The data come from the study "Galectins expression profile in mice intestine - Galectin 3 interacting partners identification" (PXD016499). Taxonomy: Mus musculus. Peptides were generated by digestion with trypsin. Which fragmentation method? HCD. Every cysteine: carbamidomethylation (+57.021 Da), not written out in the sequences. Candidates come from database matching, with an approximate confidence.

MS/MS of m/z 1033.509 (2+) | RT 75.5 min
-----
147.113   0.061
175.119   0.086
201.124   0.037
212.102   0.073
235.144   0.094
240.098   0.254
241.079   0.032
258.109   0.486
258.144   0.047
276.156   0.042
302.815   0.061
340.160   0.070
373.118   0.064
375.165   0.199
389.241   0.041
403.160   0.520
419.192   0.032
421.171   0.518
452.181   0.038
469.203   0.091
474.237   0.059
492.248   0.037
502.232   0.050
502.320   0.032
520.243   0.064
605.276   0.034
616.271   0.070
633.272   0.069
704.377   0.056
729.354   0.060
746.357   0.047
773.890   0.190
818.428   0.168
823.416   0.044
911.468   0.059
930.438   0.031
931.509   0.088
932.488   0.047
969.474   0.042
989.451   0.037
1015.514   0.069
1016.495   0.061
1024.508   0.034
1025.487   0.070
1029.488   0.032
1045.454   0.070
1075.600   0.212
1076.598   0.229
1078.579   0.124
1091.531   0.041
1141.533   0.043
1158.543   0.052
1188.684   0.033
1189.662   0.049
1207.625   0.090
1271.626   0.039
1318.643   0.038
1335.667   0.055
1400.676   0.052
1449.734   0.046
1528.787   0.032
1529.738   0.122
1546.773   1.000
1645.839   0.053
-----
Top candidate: EQYVPNQEFINSDLLEK
Confidence: 99%
Could also be: none
PTMs: none
Calculated mass: 2065.0004 Da
Cleavages seen: 14 of 16
Protein: Arylamine N-acetyltransferase 2 (Nat2, P50295)
Residues: 167-183
Precursor neutral mass: 2065.003 Da
Labelled peaks:
-----
147.113   0.061 = y(1)
175.119   0.086 = ?
201.124   0.037 = ?
212.102   0.073 = int. PN
235.144   0.094 = ?
240.098   0.254 = b(2)-H2O
241.079   0.032 = b(2)-NH3
258.109   0.486 = b(2)
258.144   0.047 = y(2)-H2O
276.156   0.042 = y(2)
302.815   0.061 = ?
340.160   0.070 = int. PNQ
373.118   0.064 = ?
375.165   0.199 = ?
389.241   0.041 = y(3)
403.160   0.520 = b(3)-H2O
419.192   0.032 = ?
421.171   0.518 = b(3)
452.181   0.038 = ?
469.203   0.091 = int. PNQE
474.237   0.059 = int. YVPN
492.248   0.037 = a(4)
502.232   0.050 = b(4)-H2O
502.320   0.032 = y(4)
520.243   0.064 = b(4)
605.276   0.034 = ?
616.271   0.070 = int. PNQEF
633.272   0.069 = ?
704.377   0.056 = y(6)
729.354   0.060 = int. PNQEFI
746.357   0.047 = ?
773.890   0.190 = y(13)²⁺
818.428   0.168 = y(7)
823.416   0.044 = y(14)²⁺
911.468   0.059 = ?
930.438   0.031 = ?
931.509   0.088 = y(8)
932.488   0.047 = ?
969.474   0.042 = ?
989.451   0.037 = ?
1015.514   0.069 = ?
1016.495   0.061 = ?
1024.508   0.034 = parent-H2O²⁺
1025.487   0.070 = ?
1029.488   0.032 = ?
1045.454   0.070 = ?
1075.600   0.212 = ?
1076.598   0.229 = ?
1078.579   0.124 = y(9)
1091.531   0.041 = ?
1141.533   0.043 = ?
1158.543   0.052 = ?
1188.684   0.033 = ?
1189.662   0.049 = ?
1207.625   0.090 = y(10)
1271.626   0.039 = ?
1318.643   0.038 = y(11)-NH3
1335.667   0.055 = y(11)
1400.676   0.052 = ?
1449.734   0.046 = y(12)
1528.787   0.032 = y(13)-H2O
1529.738   0.122 = y(13)-NH3
1546.773   1.000 = y(13)
1645.839   0.053 = y(14)
-----